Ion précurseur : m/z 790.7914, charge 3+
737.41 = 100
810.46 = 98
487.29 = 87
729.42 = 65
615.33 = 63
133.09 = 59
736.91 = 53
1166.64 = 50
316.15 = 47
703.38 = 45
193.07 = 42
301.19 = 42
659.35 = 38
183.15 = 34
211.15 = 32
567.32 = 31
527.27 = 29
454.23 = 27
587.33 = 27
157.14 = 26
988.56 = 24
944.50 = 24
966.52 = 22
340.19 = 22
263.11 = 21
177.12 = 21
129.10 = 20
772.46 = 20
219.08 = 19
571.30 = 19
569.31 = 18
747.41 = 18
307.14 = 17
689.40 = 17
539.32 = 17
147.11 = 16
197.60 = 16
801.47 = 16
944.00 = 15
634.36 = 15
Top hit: ALPLENIPVGTVIHNIEMKPGK, 60%
Neutral mass: 2369.352 Da
Peak labels: 129.10 = y1-H2O | 147.11 = y1 | 157.14 = a2 | 301.19 = y3 | 340.19 = int(PLE) | 454.23 = int(PLEN) | 567.32 = int(PLENI) | 729.42 = y20³⁺ | 801.47 = y15-H2O²⁺ | 810.46 = y15²⁺ | 988.56 = y18²⁺ | 1166.64 = y10

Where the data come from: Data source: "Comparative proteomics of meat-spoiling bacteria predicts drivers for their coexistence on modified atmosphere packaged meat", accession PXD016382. Experimental condition: material: bacterial cells; medium: meat simulation medium; time: exponential growth phase. Proteins were digested with trypsin. MS/MS on Q Exactive HF-X, fragmentation by HCD.